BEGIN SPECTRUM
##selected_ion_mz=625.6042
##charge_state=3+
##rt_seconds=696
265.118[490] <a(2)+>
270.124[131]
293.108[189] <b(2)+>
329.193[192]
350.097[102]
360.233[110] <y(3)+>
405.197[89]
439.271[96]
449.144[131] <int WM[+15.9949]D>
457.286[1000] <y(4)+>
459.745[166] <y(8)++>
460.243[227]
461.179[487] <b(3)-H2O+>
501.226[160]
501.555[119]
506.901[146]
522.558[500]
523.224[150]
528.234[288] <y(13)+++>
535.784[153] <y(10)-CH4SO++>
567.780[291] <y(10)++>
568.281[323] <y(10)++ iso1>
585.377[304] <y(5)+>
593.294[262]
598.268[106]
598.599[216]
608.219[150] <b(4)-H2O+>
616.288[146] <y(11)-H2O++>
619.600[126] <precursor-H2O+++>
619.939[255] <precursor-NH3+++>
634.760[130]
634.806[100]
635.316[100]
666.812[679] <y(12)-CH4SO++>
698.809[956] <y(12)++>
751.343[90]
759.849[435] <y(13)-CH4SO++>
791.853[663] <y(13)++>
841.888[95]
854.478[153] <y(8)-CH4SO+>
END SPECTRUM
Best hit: EYWM[+15.9949]DSEGEM[+15.9949]KPGRK
Reliability: high, 99%
Could also be: n/a
Elemental formula: C79H119N21O28S2
Precursor error: -3.6 ppm
Share of listed intensity explained: 71%
Cleavages seen: 7 of 14
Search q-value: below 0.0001
Protein: Activated RNA polymerase II transcriptional coactivator p15 (Sub1, P11031)
Taxon: Mus musculus
Observed mass: 1873.791 Da
Residues whose order the peaks leave open: E1-Y2, M4-D5, S6-E7, G8-M10, G13-K15

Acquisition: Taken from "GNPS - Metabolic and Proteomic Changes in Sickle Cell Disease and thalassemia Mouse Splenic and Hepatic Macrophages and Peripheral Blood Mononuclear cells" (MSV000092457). Sample from Mus musculus. Recorded for this sample: material: spleen macrophages; health: beta-thalassemia; genotype: Hbbth3/+ (heterozygous beta1/beta2 globin deletion). Protease: trypsin. MS/MS acquired on timsTOF Pro 2.